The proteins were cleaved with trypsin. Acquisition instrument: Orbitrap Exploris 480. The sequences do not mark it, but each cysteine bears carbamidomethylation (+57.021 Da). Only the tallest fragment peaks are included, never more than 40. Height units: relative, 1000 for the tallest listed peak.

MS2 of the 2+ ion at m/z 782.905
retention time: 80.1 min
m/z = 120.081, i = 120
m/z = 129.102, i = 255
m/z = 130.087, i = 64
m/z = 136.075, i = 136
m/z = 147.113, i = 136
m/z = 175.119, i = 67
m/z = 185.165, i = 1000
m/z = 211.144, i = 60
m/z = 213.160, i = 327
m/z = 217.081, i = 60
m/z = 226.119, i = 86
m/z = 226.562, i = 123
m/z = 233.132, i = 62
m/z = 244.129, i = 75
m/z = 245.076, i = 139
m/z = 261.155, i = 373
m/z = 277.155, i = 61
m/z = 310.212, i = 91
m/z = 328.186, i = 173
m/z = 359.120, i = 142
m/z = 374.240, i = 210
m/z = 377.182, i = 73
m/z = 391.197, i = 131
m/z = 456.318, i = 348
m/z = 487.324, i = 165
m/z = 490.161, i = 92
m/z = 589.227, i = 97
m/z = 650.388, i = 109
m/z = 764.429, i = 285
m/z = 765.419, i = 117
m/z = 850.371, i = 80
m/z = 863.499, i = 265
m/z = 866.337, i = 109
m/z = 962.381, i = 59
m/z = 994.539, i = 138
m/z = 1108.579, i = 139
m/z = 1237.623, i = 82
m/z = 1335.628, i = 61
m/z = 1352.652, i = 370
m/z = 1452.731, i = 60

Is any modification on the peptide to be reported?
The answer is no.

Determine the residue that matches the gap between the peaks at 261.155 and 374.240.
gap=113.085; residue=leucine or isoleucine (L/I); residue mass=113.084

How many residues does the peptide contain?
Number of residues: 13.

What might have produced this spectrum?
IVDENMVNYLINK (0.99)

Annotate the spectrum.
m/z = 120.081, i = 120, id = none
m/z = 129.102, i = 255, id = y1-18
m/z = 130.087, i = 64, id = y1-17
m/z = 136.075, i = 136, id = imm(Y)
m/z = 147.113, i = 136, id = y1
m/z = 175.119, i = 67, id = none
m/z = 185.165, i = 1000, id = a2
m/z = 211.144, i = 60, id = none
m/z = 213.160, i = 327, id = b2
m/z = 217.081, i = 60, id = int DE-28
m/z = 226.119, i = 86, id = none
m/z = 226.562, i = 123, id = none
m/z = 233.132, i = 62, id = none
m/z = 244.129, i = 75, id = y2-17
m/z = 245.076, i = 139, id = int DE
m/z = 261.155, i = 373, id = y2
m/z = 277.155, i = 61, id = int YL
m/z = 310.212, i = 91, id = none
m/z = 328.186, i = 173, id = b3
m/z = 359.120, i = 142, id = int DEN
m/z = 374.240, i = 210, id = y3
m/z = 377.182, i = 73, id = int VNY
m/z = 391.197, i = 131, id = int NYL
m/z = 456.318, i = 348, id = none
m/z = 487.324, i = 165, id = y4
m/z = 490.161, i = 92, id = int DENM
m/z = 589.227, i = 97, id = none
m/z = 650.388, i = 109, id = y5
m/z = 764.429, i = 285, id = y6
m/z = 765.419, i = 117, id = none
m/z = 850.371, i = 80, id = none
m/z = 863.499, i = 265, id = y7
m/z = 866.337, i = 109, id = none
m/z = 962.381, i = 59, id = none
m/z = 994.539, i = 138, id = y8
m/z = 1108.579, i = 139, id = y9
m/z = 1237.623, i = 82, id = y10
m/z = 1335.628, i = 61, id = y11-17
m/z = 1352.652, i = 370, id = y11
m/z = 1452.731, i = 60, id = none